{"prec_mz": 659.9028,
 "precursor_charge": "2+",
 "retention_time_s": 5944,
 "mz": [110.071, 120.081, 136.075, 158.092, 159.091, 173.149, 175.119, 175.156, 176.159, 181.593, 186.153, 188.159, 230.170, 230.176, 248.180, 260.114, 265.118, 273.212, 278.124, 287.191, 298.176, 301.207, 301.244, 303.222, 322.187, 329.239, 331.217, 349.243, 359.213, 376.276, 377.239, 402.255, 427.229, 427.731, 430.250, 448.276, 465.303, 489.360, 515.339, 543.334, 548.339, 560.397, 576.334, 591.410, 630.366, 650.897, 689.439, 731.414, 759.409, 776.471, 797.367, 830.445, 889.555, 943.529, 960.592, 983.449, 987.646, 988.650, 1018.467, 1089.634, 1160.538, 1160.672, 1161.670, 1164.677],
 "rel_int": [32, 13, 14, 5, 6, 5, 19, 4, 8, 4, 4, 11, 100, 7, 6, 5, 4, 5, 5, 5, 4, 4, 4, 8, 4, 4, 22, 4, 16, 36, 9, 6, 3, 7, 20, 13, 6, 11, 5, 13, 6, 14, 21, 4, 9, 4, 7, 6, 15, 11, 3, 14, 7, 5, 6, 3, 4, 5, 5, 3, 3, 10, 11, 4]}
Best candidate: (+229.16)-EALSEALK(+229.16)
Probability correct: 0.99
Molecular formula: C53[13C]8H105N11[15N]2O18
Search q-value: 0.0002
Precursor neutral mass: 1317.791 Da
Order taken from the database: none
Annotated peaks: 230.17 = intact tag | 331.22 = a1 | 359.21 = b1 | 376.28 = y1 | 402.26 = a2 | 430.25 = b2 | 489.36 = y2 | 515.34 = a3 | 543.33 = b3 | 560.40 = y3 | 630.37 = b4 | 650.90 = precursor-H2O++ | 689.44 = y4 | 731.41 = a5 | 759.41 = b5 | 776.47 = y5 | 830.45 = b6 | 889.56 = y6 | 943.53 = b7 | 960.59 = y7

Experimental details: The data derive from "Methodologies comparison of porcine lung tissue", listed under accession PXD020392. Organism: Sus scrofa domesticus. Experimental condition: material: lung tissue; tmt mix: control and hydrogen sulfide inhalation lung samples; fraction: fraction 4. Proteins were cut into peptides with trypsin. Instrument: Orbitrap Fusion Lumos (fragmentation by HCD).